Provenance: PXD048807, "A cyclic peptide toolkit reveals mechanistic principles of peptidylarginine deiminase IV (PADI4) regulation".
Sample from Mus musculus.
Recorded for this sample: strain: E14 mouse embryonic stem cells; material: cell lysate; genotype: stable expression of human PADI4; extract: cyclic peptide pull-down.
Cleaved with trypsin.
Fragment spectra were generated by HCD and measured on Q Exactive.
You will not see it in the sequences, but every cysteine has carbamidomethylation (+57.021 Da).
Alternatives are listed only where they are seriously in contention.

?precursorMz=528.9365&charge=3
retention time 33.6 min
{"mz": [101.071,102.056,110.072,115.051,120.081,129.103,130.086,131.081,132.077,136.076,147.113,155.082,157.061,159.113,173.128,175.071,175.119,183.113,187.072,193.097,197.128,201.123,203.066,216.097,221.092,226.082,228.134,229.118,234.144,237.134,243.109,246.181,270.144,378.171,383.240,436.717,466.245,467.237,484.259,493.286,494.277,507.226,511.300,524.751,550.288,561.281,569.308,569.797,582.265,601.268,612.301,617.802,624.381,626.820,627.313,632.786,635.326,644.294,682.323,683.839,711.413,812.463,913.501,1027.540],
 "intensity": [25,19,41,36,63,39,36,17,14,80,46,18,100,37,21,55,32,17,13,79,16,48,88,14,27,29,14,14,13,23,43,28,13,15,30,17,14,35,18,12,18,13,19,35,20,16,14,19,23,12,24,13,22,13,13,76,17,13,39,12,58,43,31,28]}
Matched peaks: 101.071 (imm. Q), 110.072 (imm. H), 129.103 (y1-H2O), 130.086 (y1-NH3), 147.113 (y1), 175.071 (a2), 203.066 (b2), 246.181 (y2), 383.240 (y3), 493.286 (y4-H2O), 494.277 (y4-NH3), 511.300 (y4), 569.308 (y10-H2O(2+)), 569.797 (y10-NH3(2+)), 624.381 (y5), 626.820 (y11-NH3(2+)), 635.326 (y11(2+)), 711.413 (y6), 812.463 (y7), 913.501 (y8), 1027.540 (y9)
Proposed peptide: SDLNQNTTSIQHVK
ID confidence: near certain
PTMs: none | Calculated mass: 1583.7903 Da | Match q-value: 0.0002 | Organism: Mus musculus | Order taken from the database: S1-D2, N4-Q5